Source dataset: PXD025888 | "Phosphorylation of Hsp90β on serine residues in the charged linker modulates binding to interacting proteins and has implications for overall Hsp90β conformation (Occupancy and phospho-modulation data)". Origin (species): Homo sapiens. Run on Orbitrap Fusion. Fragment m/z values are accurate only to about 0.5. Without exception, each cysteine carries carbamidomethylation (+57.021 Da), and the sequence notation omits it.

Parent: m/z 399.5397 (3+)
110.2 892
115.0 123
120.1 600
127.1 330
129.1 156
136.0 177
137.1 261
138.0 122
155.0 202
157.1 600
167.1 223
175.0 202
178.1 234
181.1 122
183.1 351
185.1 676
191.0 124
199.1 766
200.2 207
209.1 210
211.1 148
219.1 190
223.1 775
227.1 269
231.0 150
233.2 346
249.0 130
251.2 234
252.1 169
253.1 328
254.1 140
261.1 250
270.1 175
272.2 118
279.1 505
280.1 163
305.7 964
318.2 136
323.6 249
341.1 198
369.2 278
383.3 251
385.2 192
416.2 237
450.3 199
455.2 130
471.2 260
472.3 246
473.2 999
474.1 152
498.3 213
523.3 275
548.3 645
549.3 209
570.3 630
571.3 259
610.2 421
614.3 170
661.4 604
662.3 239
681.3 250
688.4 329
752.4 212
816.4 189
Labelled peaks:
mz,ion
272.2,y2 +SR(+10.01)
416.2,y4 +GS
473.2,y5 +G
610.2,y6 +H
305.7,y6++
681.3,y7 +A
752.4,y8 +A
450.3,y9++ +F
157.1,a2
270.1,a3
167.1,y1-H2O or b2-H2O
185.1,y1 or b2
341.1,y7++ or y3-H2O
110.2,H immonium
120.1,F immonium
474.1,y5 isotope
Candidate: SPLFAAHGGSSR(+10.01)
Chance of being right: 99%
Chemical formula: C45[13C]6H79N13[15N]4O16
Calculated monoisotopic mass: 1195.5973 Da
Mass error: -0.1 ppm
From protein: Glutamine-dependent NAD(+) synthetase (NADSYN1, Q6IA69)